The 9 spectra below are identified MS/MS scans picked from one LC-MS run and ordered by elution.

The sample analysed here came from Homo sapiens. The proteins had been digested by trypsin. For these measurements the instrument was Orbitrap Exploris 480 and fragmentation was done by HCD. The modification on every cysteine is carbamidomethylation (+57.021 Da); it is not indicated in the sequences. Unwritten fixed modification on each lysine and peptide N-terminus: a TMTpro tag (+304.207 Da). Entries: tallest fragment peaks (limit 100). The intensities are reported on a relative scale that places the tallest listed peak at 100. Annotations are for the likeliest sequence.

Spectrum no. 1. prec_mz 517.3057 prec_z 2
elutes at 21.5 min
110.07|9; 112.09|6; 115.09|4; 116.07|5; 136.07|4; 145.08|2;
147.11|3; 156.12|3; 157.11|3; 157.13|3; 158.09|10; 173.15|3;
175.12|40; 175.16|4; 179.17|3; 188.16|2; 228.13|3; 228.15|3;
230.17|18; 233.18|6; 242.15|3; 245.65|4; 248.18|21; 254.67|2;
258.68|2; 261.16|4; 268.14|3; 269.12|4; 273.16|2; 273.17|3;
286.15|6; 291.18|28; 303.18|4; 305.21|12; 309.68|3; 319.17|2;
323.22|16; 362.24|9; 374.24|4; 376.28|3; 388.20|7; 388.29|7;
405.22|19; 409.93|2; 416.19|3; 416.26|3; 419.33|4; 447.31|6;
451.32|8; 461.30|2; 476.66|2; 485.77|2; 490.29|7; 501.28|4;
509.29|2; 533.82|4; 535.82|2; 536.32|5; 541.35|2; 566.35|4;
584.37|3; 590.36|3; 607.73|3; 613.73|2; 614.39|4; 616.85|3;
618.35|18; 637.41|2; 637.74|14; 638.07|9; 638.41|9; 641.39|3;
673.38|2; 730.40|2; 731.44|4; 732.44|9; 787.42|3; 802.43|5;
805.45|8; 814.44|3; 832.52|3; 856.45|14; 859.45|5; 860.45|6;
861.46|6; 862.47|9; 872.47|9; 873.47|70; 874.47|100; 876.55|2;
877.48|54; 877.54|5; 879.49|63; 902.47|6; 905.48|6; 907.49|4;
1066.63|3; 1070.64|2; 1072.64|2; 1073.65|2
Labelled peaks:
175.12	y1 +R
303.18	y2 +Q
416.26	y3 +L
362.24	b1 +G
490.29	b2 +Q
618.35	b4 +AG
731.44	b5 +L
157.11	y1-18
158.09	y1-17
286.15	y2-17
590.36	a4
112.09	imm(R-17)
305.21	cleaved tag
Hits:
1. GQAGLQR 90%
Mods: only the fixed ones
Backbone bonds with an ion: 5 of 6
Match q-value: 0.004
Neutral mass: 1032.597 Da

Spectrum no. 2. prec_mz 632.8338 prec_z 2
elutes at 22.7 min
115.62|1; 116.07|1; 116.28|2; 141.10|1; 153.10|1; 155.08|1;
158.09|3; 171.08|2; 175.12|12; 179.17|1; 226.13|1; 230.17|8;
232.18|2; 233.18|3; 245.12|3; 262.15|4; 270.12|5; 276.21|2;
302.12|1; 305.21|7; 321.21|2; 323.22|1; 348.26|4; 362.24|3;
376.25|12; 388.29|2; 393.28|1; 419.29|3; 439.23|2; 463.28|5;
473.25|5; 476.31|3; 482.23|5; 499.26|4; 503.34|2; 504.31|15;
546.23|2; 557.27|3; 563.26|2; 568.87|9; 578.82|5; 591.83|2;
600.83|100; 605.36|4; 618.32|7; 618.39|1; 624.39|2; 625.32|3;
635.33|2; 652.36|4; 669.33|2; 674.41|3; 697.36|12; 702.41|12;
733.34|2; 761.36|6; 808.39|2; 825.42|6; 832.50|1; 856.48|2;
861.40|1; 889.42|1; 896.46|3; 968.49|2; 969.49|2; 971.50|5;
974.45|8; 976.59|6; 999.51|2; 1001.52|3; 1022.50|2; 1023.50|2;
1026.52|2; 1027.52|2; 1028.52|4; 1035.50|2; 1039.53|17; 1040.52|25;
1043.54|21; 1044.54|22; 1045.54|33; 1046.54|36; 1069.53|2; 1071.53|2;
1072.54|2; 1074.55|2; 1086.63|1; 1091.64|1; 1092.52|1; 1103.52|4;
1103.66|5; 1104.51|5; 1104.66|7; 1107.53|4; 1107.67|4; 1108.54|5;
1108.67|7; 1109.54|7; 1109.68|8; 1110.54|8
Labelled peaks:
175.12	y1 +R
262.15	y2 +S
563.26	y5 +PGM(ox)
761.36	y7 +PT
889.42	y8 +Q
376.25	b1 +A
504.31	b2 +Q
702.41	b4 +PT
856.48	b6 +PG
158.09	y1-17
245.12	y2-17
499.26	y5-64
546.23	y5-17
697.36	y7-64
825.42	y8-64
1072.54	b8-18
348.26	a1
476.31	a2
674.41	a4
600.83	precursor-64(2+)
305.21	cleaved tag
Hits:
1. AQPTPGM(ox)SR 90%
Mods: oxidation on M7
Backbone bonds with an ion: 6 of 8
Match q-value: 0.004
Protein match: Protein AHNAK2 (AHNAK2, Q8IVF2)
Neutral mass: 1263.653 Da

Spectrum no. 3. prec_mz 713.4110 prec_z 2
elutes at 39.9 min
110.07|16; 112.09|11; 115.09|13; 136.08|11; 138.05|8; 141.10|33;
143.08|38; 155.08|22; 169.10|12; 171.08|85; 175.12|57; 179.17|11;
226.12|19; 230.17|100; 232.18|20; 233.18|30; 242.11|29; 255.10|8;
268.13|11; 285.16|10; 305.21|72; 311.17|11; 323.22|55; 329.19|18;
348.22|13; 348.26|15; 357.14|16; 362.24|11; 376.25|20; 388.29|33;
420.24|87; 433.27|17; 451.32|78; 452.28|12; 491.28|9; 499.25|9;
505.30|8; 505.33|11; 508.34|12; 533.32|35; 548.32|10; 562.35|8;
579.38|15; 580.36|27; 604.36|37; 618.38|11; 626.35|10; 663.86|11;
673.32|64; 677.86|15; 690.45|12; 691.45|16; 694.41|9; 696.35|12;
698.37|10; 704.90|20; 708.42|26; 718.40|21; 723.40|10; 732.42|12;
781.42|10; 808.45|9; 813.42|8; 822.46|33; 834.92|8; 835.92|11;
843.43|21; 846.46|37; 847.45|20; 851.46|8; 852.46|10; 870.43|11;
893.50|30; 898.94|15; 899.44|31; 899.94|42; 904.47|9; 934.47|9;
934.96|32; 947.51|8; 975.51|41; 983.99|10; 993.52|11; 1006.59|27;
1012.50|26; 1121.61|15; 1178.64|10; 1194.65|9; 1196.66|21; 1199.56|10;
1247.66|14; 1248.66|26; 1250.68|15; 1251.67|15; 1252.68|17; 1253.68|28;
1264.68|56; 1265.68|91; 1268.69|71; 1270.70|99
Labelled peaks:
451.32	y1 +K
580.36	y2 +E
708.42	y3 +Q
822.46	y4 +N
893.50	y5 +A
1006.59	y6 +I
420.24	b1 +D
533.32	b2 +I
604.36	b3 +A
718.40	b4 +N
846.46	b5 +Q
975.51	b6 +E
562.35	y2-18
505.33	a2
947.51	a6
704.90	precursor-17(2+)
305.21	cleaved tag
Hits:
1. DIANQEK 98%
Mods: only the fixed ones
Backbone bonds with an ion: 6 of 6
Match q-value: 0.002
Protein match: Rho guanine nucleotide exchange factor 2 (ARHGEF2, Q92974)
Neutral mass: 1424.807 Da

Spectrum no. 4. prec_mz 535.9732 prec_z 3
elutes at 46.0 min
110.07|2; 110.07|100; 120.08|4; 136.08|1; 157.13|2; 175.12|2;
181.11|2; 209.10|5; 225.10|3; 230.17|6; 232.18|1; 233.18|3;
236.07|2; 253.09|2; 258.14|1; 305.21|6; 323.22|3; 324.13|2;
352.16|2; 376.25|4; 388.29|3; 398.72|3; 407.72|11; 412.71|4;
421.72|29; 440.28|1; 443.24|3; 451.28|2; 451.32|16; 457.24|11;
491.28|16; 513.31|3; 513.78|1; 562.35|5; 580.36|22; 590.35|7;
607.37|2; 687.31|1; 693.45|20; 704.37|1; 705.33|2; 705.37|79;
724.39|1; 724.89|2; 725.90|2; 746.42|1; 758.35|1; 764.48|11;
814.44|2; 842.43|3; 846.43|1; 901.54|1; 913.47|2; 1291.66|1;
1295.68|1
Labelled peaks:
451.32	y1 +K
580.36	y2 +E
693.45	y3 +I
764.48	y4 +A
901.54	y5 +H
451.28	y5(2+)
376.25	b1 +A
491.28	b2 +D
590.35	b3 +V
705.37	b4 +D
842.43	b5 +H
421.72	b5(2+)
913.47	b6 +A
457.24	b6(2+)
513.78	b7(2+) +I
412.71	b5-18(2+)
562.35	a3
814.44	a5
181.11	internal HA-28
209.10	internal HA
225.10	internal DH-28
253.09	internal DH
324.13	internal DHA
352.16	internal VDH
110.07	imm(H)
305.21	cleaved tag
Hits:
1. ADVDHAIEK 99%
Mods: only the fixed ones
Backbone bonds with an ion: 8 of 8
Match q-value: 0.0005
Protein match: Interstitial collagenase (MMP1, P03956)
Neutral mass: 1604.898 Da

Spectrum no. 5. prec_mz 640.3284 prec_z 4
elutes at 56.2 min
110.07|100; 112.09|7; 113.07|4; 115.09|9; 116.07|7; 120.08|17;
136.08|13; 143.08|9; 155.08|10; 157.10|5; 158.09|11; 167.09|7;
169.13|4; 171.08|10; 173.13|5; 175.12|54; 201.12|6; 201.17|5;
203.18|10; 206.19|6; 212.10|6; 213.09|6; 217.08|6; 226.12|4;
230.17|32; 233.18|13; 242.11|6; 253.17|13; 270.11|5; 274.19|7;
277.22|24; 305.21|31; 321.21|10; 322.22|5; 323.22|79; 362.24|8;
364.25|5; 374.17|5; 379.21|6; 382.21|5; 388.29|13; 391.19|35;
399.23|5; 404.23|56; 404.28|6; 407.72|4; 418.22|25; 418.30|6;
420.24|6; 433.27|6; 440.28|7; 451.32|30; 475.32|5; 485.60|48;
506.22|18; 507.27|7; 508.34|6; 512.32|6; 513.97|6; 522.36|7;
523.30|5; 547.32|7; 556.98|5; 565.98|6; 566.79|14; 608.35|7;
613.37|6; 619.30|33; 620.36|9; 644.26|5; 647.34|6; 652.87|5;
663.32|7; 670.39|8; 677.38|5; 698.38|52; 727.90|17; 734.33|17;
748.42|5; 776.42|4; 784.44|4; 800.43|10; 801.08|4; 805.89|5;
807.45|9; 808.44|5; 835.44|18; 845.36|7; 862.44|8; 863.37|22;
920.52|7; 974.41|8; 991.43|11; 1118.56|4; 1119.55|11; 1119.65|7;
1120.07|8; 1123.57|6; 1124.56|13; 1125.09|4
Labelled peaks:
175.12	y1 +R
391.19	y3 +SE
506.22	y4 +D
619.30	y5 +L
734.33	y6 +D
863.37	y7 +E
991.43	y8 +Q
418.30	b1 +I
670.39	b9(2+)
727.90	b10(2+) +D
485.60	b10(3+)
784.44	b11(2+) +L
523.30	b11(3+)
565.98	b12(3+) +Q
647.34	b14(3+) +ED
158.09	y1-17
374.17	y3-17
845.36	y7-18
974.41	y8-17
1119.55	b17-17(2+)
399.23	internal REL
110.07	imm(H)
112.09	imm(R-17)
305.21	cleaved tag
Hits:
1. IRELEGHISDLQEDLDSER 99%
Mods: only the fixed ones
Backbone bonds with an ion: 10 of 18
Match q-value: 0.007
Protein match: Myosin-11 (MYH11, P35749)
Neutral mass: 2557.284 Da

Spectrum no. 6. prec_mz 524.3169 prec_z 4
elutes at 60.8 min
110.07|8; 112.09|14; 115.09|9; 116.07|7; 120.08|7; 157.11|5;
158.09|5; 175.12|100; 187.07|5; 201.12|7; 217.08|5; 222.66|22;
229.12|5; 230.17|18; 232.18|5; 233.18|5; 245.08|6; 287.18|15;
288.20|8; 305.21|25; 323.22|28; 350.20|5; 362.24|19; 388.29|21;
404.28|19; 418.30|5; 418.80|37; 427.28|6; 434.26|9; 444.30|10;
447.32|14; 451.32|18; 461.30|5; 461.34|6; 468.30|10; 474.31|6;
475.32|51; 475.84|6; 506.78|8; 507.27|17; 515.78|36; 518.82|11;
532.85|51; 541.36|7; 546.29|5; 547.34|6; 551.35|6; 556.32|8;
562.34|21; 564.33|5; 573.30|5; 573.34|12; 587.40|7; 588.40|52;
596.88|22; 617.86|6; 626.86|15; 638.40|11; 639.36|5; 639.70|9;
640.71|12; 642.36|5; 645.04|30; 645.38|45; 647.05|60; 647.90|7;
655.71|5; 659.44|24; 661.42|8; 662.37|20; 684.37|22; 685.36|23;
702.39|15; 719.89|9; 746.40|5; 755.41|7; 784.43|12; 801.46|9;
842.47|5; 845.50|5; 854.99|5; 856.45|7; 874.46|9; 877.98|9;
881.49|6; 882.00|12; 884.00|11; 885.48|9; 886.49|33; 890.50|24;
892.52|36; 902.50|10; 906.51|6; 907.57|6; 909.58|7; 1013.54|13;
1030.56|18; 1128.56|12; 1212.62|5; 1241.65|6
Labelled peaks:
175.12	y1 +R
444.30	y3 +LR
222.66	y3(2+)
573.34	y4 +E
287.18	y4(2+)
702.39	y5 +E
801.46	y6 +V
902.50	y7 +T
1030.56	y8 +Q
515.78	y8(2+)
573.30	y9(2+) +D
564.33	y11(3+) +KI
404.28	b1 +V
418.80	b2(2+) +K
532.85	b4(2+) +ID
596.88	b5(2+) +Q
157.11	y1-18
158.09	y1-17
427.28	y3-17
556.32	y4-17
684.37	y5-18
685.36	y5-17
784.43	y6-17
885.48	y7-17
1013.54	y8-17
506.78	y8-18(2+)
507.27	y8-17(2+)
1128.56	y9-17
1241.65	y10-17
638.40	b6-18(2+)
661.42	internal KID
112.09	imm(R-17)
305.21	cleaved tag
Hits:
1. VKIDQTVEELRR 99%
Mods: only the fixed ones
Backbone bonds with an ion: 10 of 11
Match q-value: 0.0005
Protein match: Apolipoprotein A-IV (APOA4, P06727)
Neutral mass: 2093.238 Da

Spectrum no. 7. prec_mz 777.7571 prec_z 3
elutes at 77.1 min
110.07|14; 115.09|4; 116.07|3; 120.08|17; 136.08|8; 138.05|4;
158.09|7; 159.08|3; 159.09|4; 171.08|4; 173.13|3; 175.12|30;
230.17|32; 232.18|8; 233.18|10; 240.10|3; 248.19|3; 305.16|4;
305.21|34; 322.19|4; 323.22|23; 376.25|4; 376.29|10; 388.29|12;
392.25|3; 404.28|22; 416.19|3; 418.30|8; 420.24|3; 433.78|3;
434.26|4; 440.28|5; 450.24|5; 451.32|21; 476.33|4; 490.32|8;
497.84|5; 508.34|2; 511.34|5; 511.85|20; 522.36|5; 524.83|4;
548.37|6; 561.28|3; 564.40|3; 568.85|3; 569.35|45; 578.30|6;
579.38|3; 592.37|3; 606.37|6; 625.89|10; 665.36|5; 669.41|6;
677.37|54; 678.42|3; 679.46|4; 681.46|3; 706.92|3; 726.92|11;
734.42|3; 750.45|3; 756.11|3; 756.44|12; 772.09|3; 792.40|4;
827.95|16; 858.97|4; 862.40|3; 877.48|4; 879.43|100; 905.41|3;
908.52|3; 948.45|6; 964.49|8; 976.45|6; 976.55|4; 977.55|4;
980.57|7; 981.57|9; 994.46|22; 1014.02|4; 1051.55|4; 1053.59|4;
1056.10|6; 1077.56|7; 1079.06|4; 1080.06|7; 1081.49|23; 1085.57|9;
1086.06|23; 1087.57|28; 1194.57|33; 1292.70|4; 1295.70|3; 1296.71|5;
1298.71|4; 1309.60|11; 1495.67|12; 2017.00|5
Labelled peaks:
175.12	y1 +R
322.19	y2 +F
450.24	y3 +Q
578.30	y4 +Q
677.37	y5 +V
792.40	y6 +D
879.43	y7 +S
994.46	y8 +D
1081.49	y9 +S
1194.57	y10 +I
1309.60	y11 +D
1495.67	y12 +W
964.49	y13(2+) +K
404.28	b1 +V
569.35	b4(2+) +KWD
625.89	b5(2+) +I
669.41	b6(2+) +S
726.92	b7(2+) +D
827.95	b9(2+) +SD
877.48	b10(2+) +V
158.09	y1-17
305.16	y2-17
561.28	y4-17
862.40	y7-17
976.45	y8-18
376.29	a1
772.09	precursor-17(3+)
734.42	internal KWD
120.08	imm(F)
159.09	imm(W)
305.21	cleaved tag
Hits:
1. VKWDISDSDVQQFR 99%
Mods: only the fixed ones
Backbone bonds with an ion: 13 of 13
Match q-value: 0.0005
Protein match: Collagen alpha-1(XIV) chain (COL14A1, Q05707)
Neutral mass: 2330.249 Da

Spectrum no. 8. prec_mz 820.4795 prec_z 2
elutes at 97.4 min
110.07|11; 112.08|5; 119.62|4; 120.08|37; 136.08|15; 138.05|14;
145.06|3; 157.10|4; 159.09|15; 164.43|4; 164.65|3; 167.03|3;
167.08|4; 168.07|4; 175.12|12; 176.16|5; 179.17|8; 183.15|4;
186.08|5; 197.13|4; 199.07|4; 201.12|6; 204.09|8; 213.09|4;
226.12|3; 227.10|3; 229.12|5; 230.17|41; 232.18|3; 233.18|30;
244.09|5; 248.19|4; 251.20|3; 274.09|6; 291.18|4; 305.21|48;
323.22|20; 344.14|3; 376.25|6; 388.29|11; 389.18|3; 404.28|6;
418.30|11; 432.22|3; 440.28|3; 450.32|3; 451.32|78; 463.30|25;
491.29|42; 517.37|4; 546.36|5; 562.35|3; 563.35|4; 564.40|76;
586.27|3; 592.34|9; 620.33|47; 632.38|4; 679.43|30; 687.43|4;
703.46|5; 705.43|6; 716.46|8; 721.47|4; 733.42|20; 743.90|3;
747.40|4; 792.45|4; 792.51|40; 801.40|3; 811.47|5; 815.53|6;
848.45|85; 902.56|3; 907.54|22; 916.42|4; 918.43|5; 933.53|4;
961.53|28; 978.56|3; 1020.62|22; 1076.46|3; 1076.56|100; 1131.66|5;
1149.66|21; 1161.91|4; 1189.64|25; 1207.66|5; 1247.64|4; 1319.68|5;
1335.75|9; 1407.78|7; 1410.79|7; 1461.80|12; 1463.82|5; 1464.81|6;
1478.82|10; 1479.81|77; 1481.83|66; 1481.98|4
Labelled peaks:
451.32	y1 +K
564.40	y2 +I
679.43	y3 +D
792.51	y4 +L
907.54	y5 +D
1020.62	y6 +L
1149.66	y7 +E
491.29	b1 +W
620.33	b2 +E
733.42	b3 +L
848.45	b4 +D
961.53	b5 +L
1076.56	b6 +D
1189.64	b7 +I
1131.66	y7-18
463.30	a1
592.34	a2
705.43	a3
933.53	a5
811.47	precursor-18(2+)
201.12	internal LD-28
229.12	internal LD
344.14	internal DLD
159.09	imm(W)
305.21	cleaved tag
Hits:
1. WELDLDIK 99%
Mods: only the fixed ones
Backbone bonds with an ion: 7 of 7
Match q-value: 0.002
Protein match: Vitamin K-dependent protein C (PROC, P04070)
Neutral mass: 1638.944 Da

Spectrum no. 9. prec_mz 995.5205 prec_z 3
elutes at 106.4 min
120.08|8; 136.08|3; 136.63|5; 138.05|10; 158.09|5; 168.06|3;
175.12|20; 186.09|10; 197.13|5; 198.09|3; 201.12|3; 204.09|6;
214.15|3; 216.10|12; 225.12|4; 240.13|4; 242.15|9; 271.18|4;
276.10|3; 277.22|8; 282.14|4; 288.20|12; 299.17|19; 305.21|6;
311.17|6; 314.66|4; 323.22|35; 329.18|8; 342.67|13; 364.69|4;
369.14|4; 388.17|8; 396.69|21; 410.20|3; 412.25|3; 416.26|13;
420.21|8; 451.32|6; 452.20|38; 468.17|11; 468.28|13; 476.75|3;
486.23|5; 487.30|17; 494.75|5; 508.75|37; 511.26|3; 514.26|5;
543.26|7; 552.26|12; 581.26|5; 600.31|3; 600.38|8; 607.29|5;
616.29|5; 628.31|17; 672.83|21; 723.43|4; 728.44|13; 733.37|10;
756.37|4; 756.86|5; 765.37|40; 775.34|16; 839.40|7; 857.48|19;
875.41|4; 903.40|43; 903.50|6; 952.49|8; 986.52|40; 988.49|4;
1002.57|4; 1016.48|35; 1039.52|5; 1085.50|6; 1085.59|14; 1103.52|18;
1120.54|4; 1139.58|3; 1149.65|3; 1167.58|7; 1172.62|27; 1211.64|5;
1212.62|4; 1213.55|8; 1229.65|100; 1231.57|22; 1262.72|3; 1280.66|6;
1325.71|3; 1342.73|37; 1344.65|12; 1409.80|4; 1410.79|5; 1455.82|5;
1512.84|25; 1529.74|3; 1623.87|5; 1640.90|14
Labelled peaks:
175.12	y1 +R
288.20	y2 +L
416.26	y3 +Q
487.30	y4 +A
600.38	y5 +L
728.44	y6 +Q
857.48	y7 +E
986.52	y8 +E
1085.59	y9 +V
1172.62	y10 +S
1229.65	y11 +G
1342.73	y12 +I
1455.82	y13 +L
1512.84	y14 +G
1640.90	y15 +Q
468.28	b1 +Y
628.31	b2 +C
775.34	b3 +M(ox)
903.40	b4 +Q
1016.48	b5 +L
1103.52	b6 +S
1231.57	b7 +Q
1344.65	b8 +I
1529.74	b10 +QG
158.09	y1-17
271.18	y2-17
1211.64	y11-18
1212.62	y11-17
1325.71	y12-17
1623.87	y15-17
839.40	b4-64
952.49	b5-64
1039.52	b6-64
1085.50	b6-18
1167.58	b7-64
1280.66	b8-64
600.31	a2
875.41	a4
988.49	a5
186.09	internal QG
198.09	internal SQ-18
201.12	internal LS
214.15	internal QL-28
216.10	internal SQ
242.15	internal QL
276.10	internal M(ox)Q
299.17	internal IQG
311.17	internal QLS-18
329.18	internal QLS
412.25	internal IQGL
136.08	imm(Y)
305.21	cleaved tag
Hits:
1. YCM(ox)QLSQIQGLIGSVEEQLAQLR 99%
Mods: oxidation on M3
Backbone bonds with an ion: 22 of 22
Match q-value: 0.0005
Protein match: Keratin, type I cytoskeletal 16 (KRT16, P08779)
Neutral mass: 2983.540 Da